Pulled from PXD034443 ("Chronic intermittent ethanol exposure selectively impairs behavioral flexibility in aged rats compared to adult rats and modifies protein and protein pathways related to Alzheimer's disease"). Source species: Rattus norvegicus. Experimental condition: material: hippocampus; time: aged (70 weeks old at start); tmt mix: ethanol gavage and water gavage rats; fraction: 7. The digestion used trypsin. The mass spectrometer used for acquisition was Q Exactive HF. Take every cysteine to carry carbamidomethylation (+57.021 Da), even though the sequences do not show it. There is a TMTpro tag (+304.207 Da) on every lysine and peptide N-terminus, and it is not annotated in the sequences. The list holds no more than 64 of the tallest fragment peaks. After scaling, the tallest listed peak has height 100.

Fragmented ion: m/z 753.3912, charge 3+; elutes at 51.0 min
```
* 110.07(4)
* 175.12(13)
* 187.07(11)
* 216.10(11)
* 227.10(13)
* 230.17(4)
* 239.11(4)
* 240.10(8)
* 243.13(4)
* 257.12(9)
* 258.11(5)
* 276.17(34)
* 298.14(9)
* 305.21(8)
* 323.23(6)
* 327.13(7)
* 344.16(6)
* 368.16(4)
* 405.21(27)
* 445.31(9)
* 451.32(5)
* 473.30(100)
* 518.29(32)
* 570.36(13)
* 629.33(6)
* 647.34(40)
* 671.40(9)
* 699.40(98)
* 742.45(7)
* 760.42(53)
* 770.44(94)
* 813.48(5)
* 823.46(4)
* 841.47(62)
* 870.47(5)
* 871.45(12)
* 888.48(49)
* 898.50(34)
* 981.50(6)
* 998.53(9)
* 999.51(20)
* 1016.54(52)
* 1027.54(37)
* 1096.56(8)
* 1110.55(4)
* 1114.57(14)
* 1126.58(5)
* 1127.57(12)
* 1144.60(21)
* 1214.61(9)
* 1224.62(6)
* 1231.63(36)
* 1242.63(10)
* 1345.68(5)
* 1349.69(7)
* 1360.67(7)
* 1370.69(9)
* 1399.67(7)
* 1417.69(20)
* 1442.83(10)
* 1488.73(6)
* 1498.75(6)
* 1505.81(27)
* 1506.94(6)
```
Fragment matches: y1 = 175.12 | y2 = 276.17 | y3 = 405.21 | y4 = 518.29 | y5 = 647.34 | y6 = 760.42 | y7 = 888.48 | y8 = 1016.54 | y9 = 1144.60 | y10 = 1231.63 | y11 = 1360.67 | y12 = 1417.69 | y13 = 1488.73 | b2 = 473.30 | b3 = 570.36 | b4 = 699.40 | b5 = 770.44 | b6 = 841.47 | b7 = 898.50 | b8 = 1027.54 | b9 = 1114.57 | b10 = 1242.63 | b11 = 1370.69 | b12 = 1498.75 | y5-H2O = 629.33 | y7-H2O = 870.47 | y7-NH3 = 871.45 | y8-H2O = 998.53 | y8-NH3 = 999.51 | y9-H2O = 1126.58 | y9-NH3 = 1127.57 | y10-NH3 = 1214.61 | y12-H2O = 1399.67 | b6-H2O = 823.46 | b9-H2O = 1096.56 | b10-H2O = 1224.62 | a2 = 445.31 | a4 = 671.40 | a5 = 742.45 | a6 = 813.48 | int(GE) = 187.07 | int(SQ) = 216.10 | int(PE) = 227.10 | int(AGE-H2O) = 240.10 | int(LE) = 243.13 | int(QQ) = 257.12 | int(AGE) = 258.11 | int(APE) = 298.14 | int(SQQ) = 344.16 | cleaved tag = 305.21
Top candidate: PAPEAAGESQQQLEIETR
Probability correct: 99%
Modifications: only the fixed ones
Molecular formula: C89[13C]7H157N25[15N]2O35
Calculated monoisotopic mass: 2257.1511 Da
Intensity explained: 92%
Bonds covered: 16 of 17
Protein match: Signal transducer and activator of transcription (Stat2, Q5XI26)
Observed mass: 2257.152 Da
Residues whose order the peaks leave open: P1-A2